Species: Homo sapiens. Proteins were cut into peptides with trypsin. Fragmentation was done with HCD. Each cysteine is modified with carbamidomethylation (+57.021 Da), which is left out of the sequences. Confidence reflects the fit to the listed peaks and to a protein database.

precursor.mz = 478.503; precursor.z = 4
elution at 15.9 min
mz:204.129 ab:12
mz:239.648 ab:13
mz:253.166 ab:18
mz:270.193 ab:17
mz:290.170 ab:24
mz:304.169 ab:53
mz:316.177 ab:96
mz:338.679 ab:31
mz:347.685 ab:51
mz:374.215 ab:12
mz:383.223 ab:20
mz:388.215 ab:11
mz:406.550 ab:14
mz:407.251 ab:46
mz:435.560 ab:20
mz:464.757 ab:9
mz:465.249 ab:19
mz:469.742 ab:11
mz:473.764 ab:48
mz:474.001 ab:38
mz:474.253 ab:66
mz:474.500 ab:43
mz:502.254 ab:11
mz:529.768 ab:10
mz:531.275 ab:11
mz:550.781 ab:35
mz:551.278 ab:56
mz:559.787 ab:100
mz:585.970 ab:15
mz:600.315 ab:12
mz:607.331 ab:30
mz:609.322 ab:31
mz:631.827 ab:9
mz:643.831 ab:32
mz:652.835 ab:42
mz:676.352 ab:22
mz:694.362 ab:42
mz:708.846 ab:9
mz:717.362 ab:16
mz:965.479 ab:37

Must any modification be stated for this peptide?
No.

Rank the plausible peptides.
LRHAESVGDGERVSRSR (confidence 99%)

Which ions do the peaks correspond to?
mz,ion
204.129,b3²⁺
239.648,b4²⁺
253.166,b2-NH3
270.193,b2
304.169,b5²⁺
316.177,y8³⁺
338.679,b6-H2O²⁺
347.685,b6²⁺
388.215,b7-H2O²⁺
406.550,y11³⁺
407.251,b3
435.560,y12³⁺
464.757,y8-H2O²⁺
465.249,y8-NH3²⁺
473.764,y8²⁺
474.001,p-H2O⁴⁺
474.253,p-H2O⁴⁺ isotope
474.500,p-H2O⁴⁺ 2nd isotope
502.254,y14³⁺
531.275,y9²⁺
550.781,y10-H2O²⁺
551.278,y10-NH3²⁺
559.787,y10²⁺
600.315,y11-H2O²⁺
607.331,b5
609.322,y11²⁺
643.831,y12-H2O²⁺
652.835,y12²⁺
676.352,b6-H2O
694.362,b6
708.846,y13-NH3²⁺
717.362,y13²⁺
965.479,b9

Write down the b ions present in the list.
b2, b3, b4, b5, b6 and b9.

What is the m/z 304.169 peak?
m/z 304.169 is due to b5²⁺, that is, the first 5 residues (LRHAE), charge 2+.